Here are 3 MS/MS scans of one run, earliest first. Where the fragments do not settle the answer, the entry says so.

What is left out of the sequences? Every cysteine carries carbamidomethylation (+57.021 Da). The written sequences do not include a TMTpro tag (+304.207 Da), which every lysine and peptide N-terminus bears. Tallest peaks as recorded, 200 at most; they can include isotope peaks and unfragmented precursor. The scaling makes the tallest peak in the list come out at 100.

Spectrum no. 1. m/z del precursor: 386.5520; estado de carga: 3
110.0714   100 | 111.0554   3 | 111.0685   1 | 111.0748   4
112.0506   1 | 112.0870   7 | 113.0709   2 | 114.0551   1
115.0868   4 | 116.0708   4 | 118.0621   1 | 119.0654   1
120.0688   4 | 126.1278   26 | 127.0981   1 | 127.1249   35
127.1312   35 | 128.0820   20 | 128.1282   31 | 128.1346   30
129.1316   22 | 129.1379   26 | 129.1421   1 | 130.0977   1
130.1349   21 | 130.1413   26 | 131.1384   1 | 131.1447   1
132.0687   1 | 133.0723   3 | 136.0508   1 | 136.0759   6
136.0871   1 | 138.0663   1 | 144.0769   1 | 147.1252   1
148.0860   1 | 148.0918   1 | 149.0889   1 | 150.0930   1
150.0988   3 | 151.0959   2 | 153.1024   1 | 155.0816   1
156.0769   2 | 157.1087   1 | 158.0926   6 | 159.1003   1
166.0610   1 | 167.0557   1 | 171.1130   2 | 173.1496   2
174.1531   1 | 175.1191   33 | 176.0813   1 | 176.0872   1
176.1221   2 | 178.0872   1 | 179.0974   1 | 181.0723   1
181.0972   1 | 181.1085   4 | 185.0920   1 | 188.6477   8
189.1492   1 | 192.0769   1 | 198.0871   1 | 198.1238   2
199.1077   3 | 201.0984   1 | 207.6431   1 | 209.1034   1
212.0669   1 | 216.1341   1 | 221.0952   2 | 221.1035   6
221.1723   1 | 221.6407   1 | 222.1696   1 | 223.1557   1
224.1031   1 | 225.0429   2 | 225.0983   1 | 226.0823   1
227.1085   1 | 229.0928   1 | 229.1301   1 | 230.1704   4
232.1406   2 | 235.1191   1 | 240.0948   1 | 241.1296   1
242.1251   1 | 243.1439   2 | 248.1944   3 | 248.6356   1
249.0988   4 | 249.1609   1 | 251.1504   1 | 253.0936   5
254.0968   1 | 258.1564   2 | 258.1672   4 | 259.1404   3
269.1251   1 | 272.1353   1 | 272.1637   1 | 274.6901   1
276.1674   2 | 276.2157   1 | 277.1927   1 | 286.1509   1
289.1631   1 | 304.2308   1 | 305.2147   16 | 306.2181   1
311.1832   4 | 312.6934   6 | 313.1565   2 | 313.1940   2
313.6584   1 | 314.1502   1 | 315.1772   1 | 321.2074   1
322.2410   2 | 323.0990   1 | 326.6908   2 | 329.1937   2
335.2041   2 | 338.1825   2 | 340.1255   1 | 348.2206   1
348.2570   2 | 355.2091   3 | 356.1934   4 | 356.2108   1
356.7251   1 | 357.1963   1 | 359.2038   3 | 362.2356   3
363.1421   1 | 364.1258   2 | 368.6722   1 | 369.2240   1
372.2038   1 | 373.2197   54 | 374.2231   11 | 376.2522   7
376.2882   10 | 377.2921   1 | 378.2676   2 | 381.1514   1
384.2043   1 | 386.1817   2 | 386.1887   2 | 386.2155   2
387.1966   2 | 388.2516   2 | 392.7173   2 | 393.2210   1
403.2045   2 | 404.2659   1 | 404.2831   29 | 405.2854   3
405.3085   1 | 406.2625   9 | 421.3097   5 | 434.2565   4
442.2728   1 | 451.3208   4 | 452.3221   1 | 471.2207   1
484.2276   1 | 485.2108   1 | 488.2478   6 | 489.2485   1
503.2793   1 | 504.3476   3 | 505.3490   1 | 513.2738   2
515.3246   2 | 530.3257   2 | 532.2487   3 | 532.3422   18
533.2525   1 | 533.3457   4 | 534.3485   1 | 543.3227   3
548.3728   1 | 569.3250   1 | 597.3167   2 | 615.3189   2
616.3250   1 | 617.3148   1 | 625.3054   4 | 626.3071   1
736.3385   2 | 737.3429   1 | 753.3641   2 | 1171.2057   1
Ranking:
1. VQHDPTR with an M+1 precursor, probability 99%
Calculated mass: 1155.6321 Da
Observed mass: 1156.634 Da (M+1 peak)
Peak labels:
ion	m/z
imm. H	110.0714
y3	373.2197
reporter	127.1312
reporter	127.1249
y1	175.1191
reporter	128.1282
reporter	128.1346
b1	404.2831
reporter	129.1379
reporter	126.1278
reporter	130.1413
reporter	129.1316
reporter	130.1349
b2	532.3422
tag ion	305.2147
y3 13C	374.2231
a1	376.2882
imm. R-NH3	112.0870
y1-NH3	158.0926
y4	488.2478
internal HD	253.0936
imm. H 13C	111.0748
y3-NH3	356.1934
b2 13C	533.3457
y5	625.3054
y3-H2O	355.2091
b1 13C	405.2854
internal PT	199.1077
y2-NH3	259.1404
a2	504.3476
y1 13C	176.1221
b3-NH3++	326.6908
y2	276.1674
b3++	335.2041
internal PT-CO	171.1130
b4++	392.7173
y2-H2O	258.1564
parent+++	386.2155
y5++	313.1565
y6	753.3641
y6-NH3	736.3385
tag ion 13C	306.2181
y5++ 13C	313.6584
internal PT-H2O	181.0972
y4-NH3	471.2207
y5 13C	626.3071
y6-NH3 13C	737.3429
internal HD-CO	225.0983
y1-H2O	157.1087
reporter	131.1447
y4 13C	489.2485
reporter	131.1384
a2 13C	505.3490
b4++ 13C	393.2210
b4-NH3++	384.2043
y6-NH3++	368.6722
y3-H2O 13C	356.2108
internal QHD	381.1514
b2 13C2	534.3485
reporter	129.1421
a1 13C	377.2921
y3-NH3 13C	357.1963
internal HD 13C	254.0968

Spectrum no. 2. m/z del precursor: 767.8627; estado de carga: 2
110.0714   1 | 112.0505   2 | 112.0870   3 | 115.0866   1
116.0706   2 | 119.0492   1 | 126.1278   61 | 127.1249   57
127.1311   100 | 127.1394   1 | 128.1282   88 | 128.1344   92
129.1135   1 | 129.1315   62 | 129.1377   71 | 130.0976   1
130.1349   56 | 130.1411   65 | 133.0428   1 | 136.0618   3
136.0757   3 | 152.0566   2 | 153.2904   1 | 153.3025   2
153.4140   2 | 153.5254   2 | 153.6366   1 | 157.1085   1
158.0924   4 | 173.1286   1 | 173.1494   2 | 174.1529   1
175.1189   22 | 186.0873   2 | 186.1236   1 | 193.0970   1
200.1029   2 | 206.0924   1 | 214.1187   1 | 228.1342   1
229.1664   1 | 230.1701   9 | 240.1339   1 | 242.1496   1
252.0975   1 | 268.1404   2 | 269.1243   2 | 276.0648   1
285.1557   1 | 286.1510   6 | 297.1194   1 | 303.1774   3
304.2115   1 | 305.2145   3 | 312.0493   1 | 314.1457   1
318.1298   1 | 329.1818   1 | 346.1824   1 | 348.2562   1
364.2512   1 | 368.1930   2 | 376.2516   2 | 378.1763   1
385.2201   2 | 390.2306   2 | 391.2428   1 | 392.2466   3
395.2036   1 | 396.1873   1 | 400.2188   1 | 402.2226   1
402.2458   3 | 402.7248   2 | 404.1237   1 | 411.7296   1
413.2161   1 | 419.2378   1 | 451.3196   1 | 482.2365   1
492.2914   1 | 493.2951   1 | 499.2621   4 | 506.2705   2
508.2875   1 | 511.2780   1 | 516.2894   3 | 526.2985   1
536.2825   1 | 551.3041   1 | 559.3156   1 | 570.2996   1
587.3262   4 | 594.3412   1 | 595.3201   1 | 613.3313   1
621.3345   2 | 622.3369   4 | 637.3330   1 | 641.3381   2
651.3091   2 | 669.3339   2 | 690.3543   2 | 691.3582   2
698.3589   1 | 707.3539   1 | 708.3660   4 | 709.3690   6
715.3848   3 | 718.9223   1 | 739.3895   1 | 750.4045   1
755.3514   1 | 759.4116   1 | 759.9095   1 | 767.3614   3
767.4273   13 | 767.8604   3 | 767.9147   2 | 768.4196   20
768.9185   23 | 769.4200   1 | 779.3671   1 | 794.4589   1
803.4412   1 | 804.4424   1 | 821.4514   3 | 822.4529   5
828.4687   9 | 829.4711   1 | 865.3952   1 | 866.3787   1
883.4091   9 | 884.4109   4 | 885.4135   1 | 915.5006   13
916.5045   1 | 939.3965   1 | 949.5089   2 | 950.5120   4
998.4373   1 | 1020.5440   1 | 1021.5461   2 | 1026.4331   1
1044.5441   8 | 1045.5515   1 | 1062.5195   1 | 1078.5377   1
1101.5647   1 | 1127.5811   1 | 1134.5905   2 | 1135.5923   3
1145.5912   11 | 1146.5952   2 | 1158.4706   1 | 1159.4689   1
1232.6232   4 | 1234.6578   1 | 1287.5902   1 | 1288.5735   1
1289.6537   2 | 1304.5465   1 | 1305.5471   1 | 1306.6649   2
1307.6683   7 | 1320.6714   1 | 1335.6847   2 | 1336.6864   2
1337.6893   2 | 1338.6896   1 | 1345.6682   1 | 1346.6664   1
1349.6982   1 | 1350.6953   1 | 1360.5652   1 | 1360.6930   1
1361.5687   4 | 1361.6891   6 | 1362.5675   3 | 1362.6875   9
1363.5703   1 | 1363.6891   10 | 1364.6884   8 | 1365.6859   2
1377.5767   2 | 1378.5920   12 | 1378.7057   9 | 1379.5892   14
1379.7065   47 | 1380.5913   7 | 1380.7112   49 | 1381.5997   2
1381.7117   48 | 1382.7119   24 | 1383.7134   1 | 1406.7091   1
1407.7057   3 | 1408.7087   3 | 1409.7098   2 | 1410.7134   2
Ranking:
1. ACDQCSLGYR with an M+1 precursor, probability 65%
Observed mass: 1533.711 Da (M+1 peak)
Peak labels:
ion	m/z
reporter	127.1311
reporter	128.1344
reporter	128.1282
reporter	129.1377
reporter	130.1411
reporter	129.1315
reporter	126.1278
reporter	127.1249
reporter	130.1349
y1	175.1189
y7	883.4091
y1-NH3	158.0924
y7 13C	884.4109
tag ion	305.2145
imm. R-NH3	112.0870
parent++	767.3614
parent++ 13C	767.8604
imm. Y	136.0757
b3	651.3091
b1	376.2516
y3	395.2036
y4	508.2875
y6++	378.1763
b4	779.3671
a1	348.2562
y7-H2O	865.3952
b2	536.2825
y9	1158.4706
y7-NH3	866.3787
y1-H2O	157.1085
imm. C(cam)	133.0428
y8	998.4373
y6	755.3514
y5	595.3201
b6	1026.4331
b5	939.3965
y7 13C2	885.4135
y9 13C	1159.4689
reporter	127.1394
imm. R	129.1135

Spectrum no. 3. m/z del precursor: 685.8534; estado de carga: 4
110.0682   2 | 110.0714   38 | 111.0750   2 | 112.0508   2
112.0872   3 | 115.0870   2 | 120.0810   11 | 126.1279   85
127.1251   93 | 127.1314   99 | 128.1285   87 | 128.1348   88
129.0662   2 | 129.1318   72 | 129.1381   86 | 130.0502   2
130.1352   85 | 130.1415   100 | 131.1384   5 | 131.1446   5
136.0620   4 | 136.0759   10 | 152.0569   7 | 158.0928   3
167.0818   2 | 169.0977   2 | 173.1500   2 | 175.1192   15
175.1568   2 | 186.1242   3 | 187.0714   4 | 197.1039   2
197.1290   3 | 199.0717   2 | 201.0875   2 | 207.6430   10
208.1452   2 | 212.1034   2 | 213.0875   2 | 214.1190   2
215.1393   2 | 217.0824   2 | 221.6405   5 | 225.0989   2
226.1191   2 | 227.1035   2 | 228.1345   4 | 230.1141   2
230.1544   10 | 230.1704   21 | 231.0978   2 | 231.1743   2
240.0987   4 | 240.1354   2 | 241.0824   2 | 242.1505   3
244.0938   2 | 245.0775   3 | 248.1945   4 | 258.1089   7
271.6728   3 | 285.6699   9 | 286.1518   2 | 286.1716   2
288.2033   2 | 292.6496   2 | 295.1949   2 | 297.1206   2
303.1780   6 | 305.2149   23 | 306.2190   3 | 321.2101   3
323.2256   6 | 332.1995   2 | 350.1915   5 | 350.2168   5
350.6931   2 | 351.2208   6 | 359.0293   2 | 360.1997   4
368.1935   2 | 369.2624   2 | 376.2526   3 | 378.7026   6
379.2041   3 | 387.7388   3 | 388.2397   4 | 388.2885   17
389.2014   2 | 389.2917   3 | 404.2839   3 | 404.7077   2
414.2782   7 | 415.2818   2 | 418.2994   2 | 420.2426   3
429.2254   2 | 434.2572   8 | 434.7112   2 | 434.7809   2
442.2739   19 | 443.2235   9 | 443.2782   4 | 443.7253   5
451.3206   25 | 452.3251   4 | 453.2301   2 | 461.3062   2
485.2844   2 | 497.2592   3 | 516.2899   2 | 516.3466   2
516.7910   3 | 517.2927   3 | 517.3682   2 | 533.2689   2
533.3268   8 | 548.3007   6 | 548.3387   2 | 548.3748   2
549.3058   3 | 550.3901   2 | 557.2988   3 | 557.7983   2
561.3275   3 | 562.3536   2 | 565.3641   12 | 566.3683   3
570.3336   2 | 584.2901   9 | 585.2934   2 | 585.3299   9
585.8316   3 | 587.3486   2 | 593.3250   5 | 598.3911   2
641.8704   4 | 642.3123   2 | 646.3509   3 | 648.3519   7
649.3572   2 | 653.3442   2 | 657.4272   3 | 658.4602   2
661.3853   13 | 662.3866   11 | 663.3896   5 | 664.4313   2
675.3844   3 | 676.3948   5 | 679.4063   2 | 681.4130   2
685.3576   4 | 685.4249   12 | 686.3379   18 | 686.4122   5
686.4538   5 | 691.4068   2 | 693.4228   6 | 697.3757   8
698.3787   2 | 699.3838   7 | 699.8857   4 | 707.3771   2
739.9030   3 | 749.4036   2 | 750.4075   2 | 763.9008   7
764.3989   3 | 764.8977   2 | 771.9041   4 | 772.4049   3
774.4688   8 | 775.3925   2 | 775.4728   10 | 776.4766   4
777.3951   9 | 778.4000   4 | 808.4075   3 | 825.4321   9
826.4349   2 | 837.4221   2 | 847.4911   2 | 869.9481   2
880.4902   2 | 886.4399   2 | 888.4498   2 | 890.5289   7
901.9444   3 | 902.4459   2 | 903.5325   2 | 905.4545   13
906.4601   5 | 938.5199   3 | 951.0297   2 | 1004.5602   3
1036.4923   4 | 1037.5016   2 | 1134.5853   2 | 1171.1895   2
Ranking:
1. KMEGDLN(+0.98)EM(+15.99)EIQLSHANR, probability 98%
Calculated mass: 2739.3817 Da
Observed mass: 2739.384 Da
Peak labels:
ion	m/z
reporter	130.1415
reporter	127.1314
reporter	127.1251
reporter	128.1348
reporter	128.1285
reporter	129.1381
reporter	130.1352
reporter	126.1279
reporter	129.1318
imm. H	110.0714
tag ion	305.2149
y1	175.1192
y5	584.2901
y7	825.4321
b5++	585.3299
y6	697.3757
b8++	763.9008
b7++	699.3838
reporter	131.1446
reporter	131.1384
b6++	641.8704
b7++ 13C	699.8857
y3	360.1997
y4	497.2592
y1-NH3	158.0928
b8++ 13C	764.3989
b5++ 13C	585.8316
y7-NH3	808.4075
tag ion 13C	306.2190
y8	938.5199
b10++	901.9444
imm. R-NH3	112.0872
y6 13C	698.3787
b10++ 13C	902.4459
b9++	837.4221
y7 13C	826.4349
y5 13C	585.2934
y7-NH3++	404.7077
y5++	292.6496
b2++	434.7809
b1++	369.2624
b8++ 13C2	764.8977
imm. H 13C	111.0750

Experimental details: The biological source of the sample is Homo sapiens. The digesting enzyme was trypsin. Spectra from Orbitrap Exploris 480, fragmentation method HCD.